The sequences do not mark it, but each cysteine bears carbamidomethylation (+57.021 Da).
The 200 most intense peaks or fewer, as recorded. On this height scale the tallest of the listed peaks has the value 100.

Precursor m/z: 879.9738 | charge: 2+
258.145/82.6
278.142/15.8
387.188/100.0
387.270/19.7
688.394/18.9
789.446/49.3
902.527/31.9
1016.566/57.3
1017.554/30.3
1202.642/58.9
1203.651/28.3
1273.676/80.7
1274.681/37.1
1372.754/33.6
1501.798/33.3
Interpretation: SK(ac)EVAWNLTSVDLVR
Conf.: 95%
Other possibilities: (ac)-SKEVAWNLTSVDLVR 5%
Molecular formula: C78H127N21O25
Bonds covered: 9 of 14
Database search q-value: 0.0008
From protein: Peroxisomal acyl-coenzyme A oxidase 1 (ACOX1, Q15067)
Protein's organism: Homo sapiens
Measured neutral mass: 1757.933 Da
Order not fixed by the main ion series: S1-K2, S10-D12, L13-R15
Ions assigned for the first candidate:
- b2, 258.145
- b3, 387.188
- y3, 387.270
- y6, 688.394
- y7, 789.446
- y8, 902.527
- y9, 1016.566
- y10, 1202.642
- y10 M+1, 1203.651
- y11, 1273.676
- y11 M+1, 1274.681
- y12, 1372.754
- y13, 1501.798

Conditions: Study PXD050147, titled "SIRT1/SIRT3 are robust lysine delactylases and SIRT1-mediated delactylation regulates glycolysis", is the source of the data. Sample species: Homo sapiens. Recorded for this sample: strain: HepG2; material: cells; health: hepatoblastoma; genotype: wild type; extract: lysine acetylation peptide enrichment (pan anti-Kac). The sample was digested using trypsin. Which instrument and fragmentation? Q Exactive HF and HCD.